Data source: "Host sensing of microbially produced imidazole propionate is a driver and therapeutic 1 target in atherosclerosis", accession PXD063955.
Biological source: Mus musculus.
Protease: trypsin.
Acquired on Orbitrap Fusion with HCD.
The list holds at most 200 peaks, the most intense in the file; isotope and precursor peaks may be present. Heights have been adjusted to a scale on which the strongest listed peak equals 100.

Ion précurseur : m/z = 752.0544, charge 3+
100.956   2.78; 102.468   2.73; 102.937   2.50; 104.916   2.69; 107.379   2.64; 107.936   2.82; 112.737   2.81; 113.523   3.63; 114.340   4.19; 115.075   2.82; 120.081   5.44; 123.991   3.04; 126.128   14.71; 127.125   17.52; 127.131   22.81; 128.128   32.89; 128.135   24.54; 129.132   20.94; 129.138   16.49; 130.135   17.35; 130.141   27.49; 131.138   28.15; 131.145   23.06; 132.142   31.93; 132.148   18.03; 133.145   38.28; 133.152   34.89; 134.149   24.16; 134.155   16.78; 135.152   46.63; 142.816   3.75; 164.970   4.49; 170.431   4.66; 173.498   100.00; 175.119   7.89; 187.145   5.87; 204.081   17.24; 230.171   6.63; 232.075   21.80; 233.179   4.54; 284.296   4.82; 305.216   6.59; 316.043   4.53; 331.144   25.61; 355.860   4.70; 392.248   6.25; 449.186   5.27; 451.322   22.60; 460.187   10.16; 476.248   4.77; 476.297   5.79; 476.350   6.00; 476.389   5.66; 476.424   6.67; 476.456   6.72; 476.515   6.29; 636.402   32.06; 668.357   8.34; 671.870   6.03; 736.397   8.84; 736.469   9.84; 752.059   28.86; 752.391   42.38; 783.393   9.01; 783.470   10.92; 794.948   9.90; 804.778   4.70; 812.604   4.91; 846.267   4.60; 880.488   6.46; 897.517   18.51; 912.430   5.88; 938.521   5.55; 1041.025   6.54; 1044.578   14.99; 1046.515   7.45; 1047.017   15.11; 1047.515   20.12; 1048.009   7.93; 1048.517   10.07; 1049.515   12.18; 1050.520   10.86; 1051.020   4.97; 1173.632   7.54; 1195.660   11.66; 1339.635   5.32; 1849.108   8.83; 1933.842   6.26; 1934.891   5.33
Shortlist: {"[TMTpro]-SFEDEFGTVSDK[TMTpro]ER": "very likely, 90%"}
Modified residues: a TMTpro tag on the N-terminus and a TMTpro tag on K12
Theoretical neutral mass: 2253.1410 Da
Error: +0.1 ppm
Cleavages seen: 8 of 13
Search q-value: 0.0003
Taxon: Mus musculus
Precursor neutral mass: 2253.141 Da
Residues the ladder does not order: F2-E3, G7-V9, S10-D11, K12-E13
Assignments:
y1: 175.119
y3: 736.469
y5: 938.521
y8: 1195.660
y9^2: 671.870
y10^2: 736.397
b1: 392.248
b3: 668.357
b4: 783.393
b5: 912.430
parent^3: 752.059
imm F: 120.081
cleaved tag: 305.216
reporter ion: 126.128
reporter ion: 127.125
reporter ion: 127.131
reporter ion: 128.128
reporter ion: 128.135
reporter ion: 129.132
reporter ion: 129.138
reporter ion: 130.135
reporter ion: 130.141
reporter ion: 131.138
reporter ion: 131.145
reporter ion: 132.142
reporter ion: 132.148
reporter ion: 133.145
reporter ion: 133.152
reporter ion: 134.149
reporter ion: 134.155
reporter ion: 135.152
parent^3 iso1: 752.391